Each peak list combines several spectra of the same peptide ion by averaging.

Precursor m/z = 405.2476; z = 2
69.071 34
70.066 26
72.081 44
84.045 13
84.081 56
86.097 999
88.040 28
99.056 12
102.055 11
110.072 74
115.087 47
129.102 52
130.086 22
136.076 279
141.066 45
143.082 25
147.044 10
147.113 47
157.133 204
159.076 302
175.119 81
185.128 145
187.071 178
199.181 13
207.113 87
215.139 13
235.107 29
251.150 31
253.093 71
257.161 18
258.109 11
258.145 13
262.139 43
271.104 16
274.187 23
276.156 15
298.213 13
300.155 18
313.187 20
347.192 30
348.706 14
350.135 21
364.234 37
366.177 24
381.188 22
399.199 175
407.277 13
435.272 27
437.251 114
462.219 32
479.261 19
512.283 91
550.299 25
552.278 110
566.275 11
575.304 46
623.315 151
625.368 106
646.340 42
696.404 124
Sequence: IAIIHDK
Certainty: 0.99
Mods: none
Bond coverage: 6 of 6
Source protein: Leucine-specific-binding protein (livK, P04816)
Residues: 164-170
Species: Escherichia coli
Stretches of unproven order: none
Peak identities: 84.081 immonium K-NH3, 86.097 immonium L/I, 88.040 immonium D, 110.072 immonium H, 129.102 y1-H2O, 130.086 y1-NH3, 147.113 y1, 157.133 a2, 185.128 b2, 251.150 int. IH, 253.093 int. HD, 262.139 y2, 298.213 b3, 313.187 y5²⁺, 348.706 y6²⁺, 364.234 int. IIH, 366.177 int. IHD, 381.188 y3-H2O, 399.199 y3, 435.272 int. AIIH, 479.261 int. IIHD, 512.283 y4, 625.368 y5, 696.404 y6

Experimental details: Sampled organism(s): Escherichia coli. Method used for fragmentation: HCD.